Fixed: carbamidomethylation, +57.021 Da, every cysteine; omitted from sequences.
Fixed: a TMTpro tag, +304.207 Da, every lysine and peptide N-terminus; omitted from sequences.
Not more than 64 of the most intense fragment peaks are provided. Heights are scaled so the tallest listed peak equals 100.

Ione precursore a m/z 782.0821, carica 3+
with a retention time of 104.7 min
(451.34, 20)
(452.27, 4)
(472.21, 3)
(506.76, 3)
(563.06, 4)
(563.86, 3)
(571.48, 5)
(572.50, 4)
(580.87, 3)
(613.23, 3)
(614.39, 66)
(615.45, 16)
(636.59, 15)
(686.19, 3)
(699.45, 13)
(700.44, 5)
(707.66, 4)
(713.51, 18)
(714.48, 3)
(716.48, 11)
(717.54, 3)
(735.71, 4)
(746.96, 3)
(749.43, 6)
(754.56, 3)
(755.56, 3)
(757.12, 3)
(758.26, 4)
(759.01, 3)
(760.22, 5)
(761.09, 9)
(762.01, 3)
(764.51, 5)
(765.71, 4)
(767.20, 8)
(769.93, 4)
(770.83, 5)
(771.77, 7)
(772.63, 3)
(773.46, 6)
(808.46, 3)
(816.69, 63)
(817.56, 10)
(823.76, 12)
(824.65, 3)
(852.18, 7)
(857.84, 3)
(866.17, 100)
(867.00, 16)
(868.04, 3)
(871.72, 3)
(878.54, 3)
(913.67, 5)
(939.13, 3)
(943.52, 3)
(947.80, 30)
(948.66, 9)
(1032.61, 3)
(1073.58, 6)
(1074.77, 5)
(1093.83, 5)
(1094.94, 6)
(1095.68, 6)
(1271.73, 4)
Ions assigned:
451.34: y1
614.39: y2
713.51: y3
913.67: y5
1073.58: y6
823.76: y11++
571.48: b2
699.45: b3
943.52: b5
1271.73: b8
636.59: b8++
716.48: b9++
816.69: b11++
866.17: b12++
947.80: b13++ or y13-NH3++
452.27: y1 isotope
615.45: y2 isotope
700.44: b3 isotope
714.48: y3 isotope
1074.77: y6 isotope
Ranking: {"EHQPFSLQCEAVYK": "firm"}
PTMs: only the fixed ones | Explained intensity: 66% | Bond coverage: 8 of 13 | Order not shown by the fragments: E1-H2, P4-F5, S6-Q8, E10-A11

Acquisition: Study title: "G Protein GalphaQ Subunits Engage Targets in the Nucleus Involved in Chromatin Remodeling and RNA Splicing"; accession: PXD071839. This one is from Homo sapiens. Experimental condition: strain: HEK293A; material: cells; extract: streptavidin pulldown of biotinylated proteins; multiplexed conditions: Galphaq(Q209L)-TurboID, Galphaq(wild type)-TurboID, TurboID-CaaX control. Digestion protease: trypsin. Which instrument and fragmentation? Orbitrap Fusion and CID. Expect fragment mass errors of up to 0.5 m/z.